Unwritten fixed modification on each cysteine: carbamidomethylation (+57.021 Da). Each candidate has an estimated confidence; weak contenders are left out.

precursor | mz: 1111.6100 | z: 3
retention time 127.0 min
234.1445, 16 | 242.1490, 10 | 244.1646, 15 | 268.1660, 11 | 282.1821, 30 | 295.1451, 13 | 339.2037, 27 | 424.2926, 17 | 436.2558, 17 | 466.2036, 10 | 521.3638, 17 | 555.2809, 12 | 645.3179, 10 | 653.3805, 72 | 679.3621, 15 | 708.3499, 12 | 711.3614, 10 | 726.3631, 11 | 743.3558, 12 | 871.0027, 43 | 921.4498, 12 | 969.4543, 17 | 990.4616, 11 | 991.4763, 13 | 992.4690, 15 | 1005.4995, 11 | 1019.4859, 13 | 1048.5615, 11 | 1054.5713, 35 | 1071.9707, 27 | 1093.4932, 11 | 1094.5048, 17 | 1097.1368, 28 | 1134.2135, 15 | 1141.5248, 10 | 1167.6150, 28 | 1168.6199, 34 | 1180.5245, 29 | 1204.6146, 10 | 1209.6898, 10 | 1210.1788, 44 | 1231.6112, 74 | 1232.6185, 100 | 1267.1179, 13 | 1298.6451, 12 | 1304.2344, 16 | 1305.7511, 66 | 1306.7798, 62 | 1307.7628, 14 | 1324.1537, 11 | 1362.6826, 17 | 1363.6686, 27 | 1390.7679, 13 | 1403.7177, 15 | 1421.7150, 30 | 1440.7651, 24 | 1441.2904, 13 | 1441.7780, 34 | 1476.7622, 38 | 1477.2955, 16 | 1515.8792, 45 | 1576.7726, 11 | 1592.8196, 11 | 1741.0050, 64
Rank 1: GIPLATGDTSPEPELLPGAPLPPPKEVINGNIK as its M+1 isotope
Match confidence: fairly high, 90%
Competing matches: none found
Molecular formula: C151H247N37O47
Backbone bonds with an ion: 9 of 32
Taxon: Homo sapiens
Observed mass: 3331.808 Da (M+1 peak)
Fragment annotation: b3 = 268.1660 | int. PLA = 282.1821 | int. LPGA = 339.2037 | int. PGAPL = 436.2558 | int. PLATGD = 555.2809 | y12(2+) = 653.3805 | int. PEPELL = 679.3621 | y17(2+) = 871.0027 | y31(3+) = 1054.5713 | y21(2+) = 1097.1368 | y23(2+) = 1210.1788 | y25(2+) = 1304.2344 | y12 = 1305.7511 | y28(2+) = 1440.7651 | y14 = 1515.8792 | y17 = 1741.0050

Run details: The sample originates from Homo sapiens. Sample details: material: cord blood-derived erythroid cells; fraction: SCX fraction 2; method: Q Exactive, label-free. Proteins were subjected to digestion with trypsin. Peptides were fragmented with HCD.